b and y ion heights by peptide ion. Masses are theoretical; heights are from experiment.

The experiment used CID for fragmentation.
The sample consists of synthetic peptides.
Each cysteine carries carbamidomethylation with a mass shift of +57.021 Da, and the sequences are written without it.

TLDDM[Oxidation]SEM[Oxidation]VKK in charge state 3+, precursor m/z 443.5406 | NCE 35
138.108:1 y2++
147.113:1 y1+
215.139:7 b2+
261.159:1 y4++
275.208:1 y2+
330.166:1 b3+
369.197:1 y6++
374.276:1 y3+
445.193:1 b4+
500.228:3 y8++
521.312:1 y4+
557.741:100 y9++
591.755:1 b10++
592.228:1 b5+
614.283:9 y10++
650.354:1 y5+
679.260:1 b6+
737.386:1 y6+
808.303:1 b7+
884.422:1 y7+
955.338:1 b8+
1054.407:1 b9+

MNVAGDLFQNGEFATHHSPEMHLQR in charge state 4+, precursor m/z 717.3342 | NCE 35
246.091:82 b2+
277.164:3 y4++
303.178:3 y2+
304.157:1 y7+++
333.168:1 y8+++
342.684:11 y5++
345.159:78 b3+
407.205:1 y6++
416.196:35 b4+
416.262:35 y3+
424.540:2 y10+++
455.732:9 y7++
458.223:4 y11+++
473.218:6 b5+
481.902:2 y12+++
499.248:10 y8++
530.925:8 y13+++
553.320:10 y4+
567.777:12 y9++
588.245:15 b6+
592.946:13 y15+++
636.307:11 y10++
652.960:11 b18+++
673.646:53 y17+++
684.361:39 y5+
685.311:24 b19+++
686.831:100 y11++
701.329:32 b7+
722.669:25 y18+++
728.325:6 b20+++
798.706:98 y20+++
813.404:5 y6+
848.397:7 b8+
855.386:2 b23+++
860.405:18 y14++
888.915:58 y15++
910.456:25 y7+
935.420:10 b17++
945.937:93 y16++
976.456:11 b9+
978.937:8 b18++
997.488:11 y8+
1009.966:23 y17++
1027.463:1 b19++
1090.499:1 b10+
1091.984:9 b20++
1134.547:5 y9+
1140.042:11 y19++
1147.520:2 b11+
1271.606:1 y10+
1276.563:2 b12+
1494.668:1 b14+
1595.716:1 b15+

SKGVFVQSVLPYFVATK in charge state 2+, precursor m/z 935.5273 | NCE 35
273.156:1 b3+
319.198:9 y3+
372.224:7 b4+
417.229:1 b8++
418.266:7 y4+
519.293:11 b5+
519.305:11 y9++
523.306:1 b10++
565.334:11 y5+
618.361:36 b6+
626.850:1 y11++
653.364:1 b12++
676.385:3 y12++
726.898:1 b13++
728.398:13 y6+
746.420:22 b7+
776.432:3 b14++
799.453:2 y14++
811.951:2 b15++
825.451:100 y7+
833.452:13 b8+
862.475:6 b16++
892.011:3 y16++
938.535:3 y8+
1037.603:28 y9+
1045.604:57 b10+
1124.635:63 y10+
1142.657:2 b11+
1252.694:63 y11+
1305.720:6 b12+
1351.762:35 y12+
1452.789:8 b13+
1498.830:33 y13+
1551.857:12 b14+
1597.899:4 y14+
1622.894:7 b15+
1654.920:10 y15+
1723.942:1 b16+

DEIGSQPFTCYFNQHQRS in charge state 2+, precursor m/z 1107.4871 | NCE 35
358.161:2 b3+
390.210:8 y3+
415.182:3 b4+
502.214:2 b5+
527.268:18 y4+
620.270:3 y9++
630.273:5 b6+
655.327:12 y5+
670.794:3 y10++
727.326:1 b7+
744.328:3 y11++
769.370:27 y6+
792.854:52 y12++
856.884:8 y13++
874.394:6 b8+
900.400:12 y14++
916.438:23 y7+
928.910:43 y15++
975.442:4 b9+
985.452:39 y16++
1049.974:56 y17++
1054.966:52 b17++
1079.502:25 y8+
1135.472:2 b10+
1239.532:27 y9+
1298.536:3 b11+
1340.580:21 y10+
1445.604:4 b12+
1487.648:5 y11+
1559.647:2 b13+
1584.701:100 y12+
1687.706:2 b14+
1799.792:1 y14+
1824.765:5 b15+
1856.813:2 y15+
1952.823:4 b16+
1969.897:1 y16+

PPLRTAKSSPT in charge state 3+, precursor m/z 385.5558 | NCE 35
120.066:1 y1+
195.113:1 b2+
217.118:6 y2+
232.653:1 b4++
260.142:1 y5++
283.176:1 b5++
304.150:1 y3+
308.197:17 b3+
318.695:1 b6++
346.185:27 y7++
391.182:1 y4+
424.235:1 y8++
426.259:1 b8++
464.298:1 b4+
469.775:16 b9++
480.777:4 y9++
518.301:3 b10++
519.277:2 y5+
529.304:100 y10++
565.346:1 b5+
590.314:1 y6+
636.383:1 b6+
691.362:1 y7+
764.478:1 b7+
847.463:1 y8+
851.510:1 b8+
938.542:1 b9+
960.547:1 y9+

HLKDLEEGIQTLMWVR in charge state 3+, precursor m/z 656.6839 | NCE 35
247.640:1 b4++
251.150:8 b2+
274.187:14 y2+
296.157:1 y4++
304.182:1 b5++
352.699:1 y5++
368.703:5 b6++
379.245:2 b3+
403.223:2 y6++
433.224:11 b7++
460.267:54 y3+
461.735:23 b8++
467.252:18 y7++
494.272:5 b4+
518.277:60 b9++
523.794:6 y8++
552.305:2 y9++
582.306:63 b10++
591.307:100 y4+
607.356:10 b5+
616.826:9 y10++
632.830:48 b11++
681.348:10 y11++
689.372:55 b12++
704.391:52 y5+
736.399:17 b6+
754.893:44 b13++
795.403:1 y13++
805.439:90 y6+
847.932:32 b14++
859.451:13 y14++
865.441:15 b7+
897.466:38 b15++
922.463:12 b8+
933.497:82 y7+
1035.547:31 b9+
1046.582:4 y8+
1103.603:10 y9+
1163.605:3 b10+
1232.646:2 y10+
1264.653:1 b11+
1361.688:1 y11+
1377.737:1 b12+
1474.772:1 y12+

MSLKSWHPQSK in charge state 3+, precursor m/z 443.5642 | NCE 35
147.113:1 y1+
219.080:5 b2+
230.132:6 y4++
234.145:2 y2+
274.149:1 b5++
298.661:2 y5++
332.164:1 b3+
362.203:1 y3+
367.189:1 b6++
391.701:1 y6++
435.217:21 y7++
435.718:21 b7++
459.256:39 y4+
460.259:10 b4+
484.245:1 b8++
499.264:14 y8++
547.291:4 b5+
548.274:3 b9++
555.806:19 y9++
591.790:4 b10++
596.315:4 y5+
599.322:100 y10++
733.370:1 b6+
782.394:2 y6+
869.426:5 y7+
870.429:6 b7+
967.482:1 b8+
997.521:1 y8+

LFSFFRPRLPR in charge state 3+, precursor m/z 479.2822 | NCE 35
136.589:1 y2++
175.119:8 y1+
193.132:1 y3++
261.160:13 b2+
271.182:1 y4++
272.172:14 y2+
319.708:11 y5++
348.192:6 b3+
385.256:18 y3+
397.759:5 y6++
399.719:3 b6++
471.293:13 y7++
495.260:2 b4+
526.295:5 b8++
541.357:1 y4+
544.827:13 y8++
582.837:1 b9++
588.343:100 y9++
631.364:12 b10++
638.410:4 y5+
642.329:2 b5+
661.878:49 y10++
794.511:2 y6+
798.430:3 b6+

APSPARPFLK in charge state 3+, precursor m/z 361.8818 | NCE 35
147.113:1 y1+
169.097:16 b2+
252.663:1 y4++
256.129:2 b3+
260.197:1 y2+
290.664:1 b6++
330.713:1 y5++
353.182:1 b4+
366.232:1 y6++
407.265:1 y3+
414.758:28 y7++
424.219:1 b5+
458.274:100 y8++
469.266:3 b9++
504.318:1 y4+
506.801:42 y9++
580.320:1 b6+
660.419:1 y5+
731.456:1 y6+
824.441:1 b8+
828.509:1 y7+
915.541:1 y8+

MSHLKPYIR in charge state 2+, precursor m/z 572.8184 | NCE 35
175.119:3 y1+
219.080:1 b2+
235.115:1 b4++
288.203:1 y2+
299.163:1 b5++
347.689:1 b6++
356.139:29 b3+
395.253:1 y6++
429.221:1 b7++
451.266:5 y3+
463.782:100 y7++
469.223:28 b4+
485.763:1 b8++
507.298:13 y8++
548.319:72 y4+
597.318:7 b5+
676.414:67 y5+
694.370:1 b6+
789.498:40 y6+
857.434:1 b7+
926.557:3 y7+
970.518:8 b8+
1013.589:2 y8+

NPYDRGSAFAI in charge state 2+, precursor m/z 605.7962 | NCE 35
203.139:7 y2+
212.103:1 b2+
350.207:4 y3+
352.162:1 b6++
361.203:1 y7++
375.166:3 b3+
421.245:3 y4+
431.196:1 b8++
500.248:4 y9++
504.730:28 b9++
508.277:1 y5+
540.249:100 b10++
548.775:25 y10++
565.298:2 y6+
646.294:3 b5+
703.316:2 b6+
721.399:3 y7+
790.348:6 b7+
836.426:7 y8+
861.385:14 b8+
999.489:5 y9+
1008.453:20 b9+
1079.490:10 b10+
1096.542:1 y10+

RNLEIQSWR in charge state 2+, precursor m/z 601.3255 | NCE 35
175.119:13 y1+
257.143:1 b4++
271.151:7 b2+
288.648:1 y4++
313.685:1 b5++
345.190:3 y5++
361.198:12 y2+
377.714:1 b6++
384.235:10 b3+
421.230:2 b7++
448.230:13 y3+
466.253:1 y7++
513.278:87 b4+
514.270:19 b8++
523.275:1 y8++
576.289:16 y4+
626.362:31 b5+
689.373:100 y5+
754.421:66 b6+
818.416:21 y6+
841.453:55 b7+
931.500:40 y7+
1027.532:47 b8+
1045.542:71 y8+

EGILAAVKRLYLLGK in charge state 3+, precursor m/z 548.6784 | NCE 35
147.113:1 y1+
159.113:1 y3++
187.071:3 b2+
204.134:3 y2+
297.186:1 y5++
300.155:4 b3+
317.218:2 y3+
391.742:1 b8++
413.239:1 b4+
430.302:2 y4+
431.779:7 y7++
469.793:1 b9++
484.277:1 b5+
495.827:13 y8++
526.335:1 b10++
545.361:6 y9++
555.314:1 b6+
580.879:63 y10++
593.366:3 y5+
607.866:5 b11++
616.398:100 y11++
654.382:1 b7+
664.408:3 b12++
672.940:62 y12++
706.450:4 y6+
720.951:1 b13++
729.482:11 y13++
749.461:23 b14++
757.993:7 y14++
782.477:1 b8+
862.551:1 y7+
990.646:1 y8+
1051.662:1 b10+

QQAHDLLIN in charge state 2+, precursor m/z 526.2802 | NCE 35
233.114:1 b4++
246.145:8 y2+
257.124:1 b2+
290.627:1 b5++
347.169:2 b6++
359.229:6 y3+
398.222:1 y7++
403.711:41 b7++
460.253:100 b8++
462.251:4 y8++
465.220:2 b4+
472.313:1 y4+
580.247:1 b5+
587.340:1 y5+
693.331:16 b6+
724.399:1 y6+
795.436:1 y7+
806.416:30 b7+
919.500:12 b8+
923.495:1 y8+